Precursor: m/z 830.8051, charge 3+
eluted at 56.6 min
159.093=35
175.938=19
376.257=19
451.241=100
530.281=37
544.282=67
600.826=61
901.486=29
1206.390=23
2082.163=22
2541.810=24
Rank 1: [TMTpro]-AHSSVDWLIVVVENDAK[TMTpro] (fairly confident)
Modified residues: a TMTpro tag on the N-terminus and a TMTpro tag on K17
Chemical formula: C100[13C]14H182N24[15N]4O33
Calculated monoisotopic mass: 2489.3775 Da
Precursor error: +6.4 ppm
Bond coverage: 4 of 16
Neutral mass: 2489.393 Da
Interpreted peaks: 451.241: b6^2; 544.282: b7^2; 600.826: b8^2; 159.093: imm W; 901.486: b6; 376.257: b1

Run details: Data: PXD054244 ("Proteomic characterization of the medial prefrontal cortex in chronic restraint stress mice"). The biological material was derived from Mus musculus. Recorded for this sample: material: medial prefrontal cortex. Enzyme used for proteolysis: trypsin. Instrument | Orbitrap Fusion Lumos.